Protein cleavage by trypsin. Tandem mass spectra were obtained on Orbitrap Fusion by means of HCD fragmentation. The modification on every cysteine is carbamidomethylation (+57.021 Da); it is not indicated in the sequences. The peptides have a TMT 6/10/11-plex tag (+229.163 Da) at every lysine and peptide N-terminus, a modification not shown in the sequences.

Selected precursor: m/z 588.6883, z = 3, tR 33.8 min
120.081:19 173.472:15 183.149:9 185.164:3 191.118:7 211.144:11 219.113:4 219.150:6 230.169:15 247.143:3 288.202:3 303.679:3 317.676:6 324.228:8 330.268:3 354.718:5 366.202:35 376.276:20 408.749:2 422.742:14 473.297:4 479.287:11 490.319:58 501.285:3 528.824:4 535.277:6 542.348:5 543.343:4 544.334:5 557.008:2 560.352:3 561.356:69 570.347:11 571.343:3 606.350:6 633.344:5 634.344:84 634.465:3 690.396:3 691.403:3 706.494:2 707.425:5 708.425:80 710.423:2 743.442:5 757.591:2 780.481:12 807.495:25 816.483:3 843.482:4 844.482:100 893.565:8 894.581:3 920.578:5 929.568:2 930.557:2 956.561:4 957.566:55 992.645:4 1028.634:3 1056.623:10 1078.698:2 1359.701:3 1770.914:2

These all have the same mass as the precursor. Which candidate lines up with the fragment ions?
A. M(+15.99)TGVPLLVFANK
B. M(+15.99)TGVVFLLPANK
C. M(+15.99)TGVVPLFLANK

A.

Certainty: 99%
Ions assigned:
ion	m/z
y1	376.276
y2	490.319
y3	561.356
y4	708.425
y4^2	354.718
y5	807.495
y6	920.578
b3	535.277
b4	634.344
b6	844.482
b7	957.566
y2-NH3	473.297
y3-H2O	543.343
y3-NH3	544.334
y4-NH3	691.403
b4-CH4SO	570.347
b6-CH4SO	780.481
b7-CH4SO	893.565
a4	606.350
a6	816.483
a7	929.568
internal-PL-CO	183.149
internal-FA-CO	191.118
internal-PL	211.144
internal-FA	219.113
internal-VF-CO	219.150
internal-VF	247.143
internal-PLL	324.228
imm. F	120.081
tag ion	230.169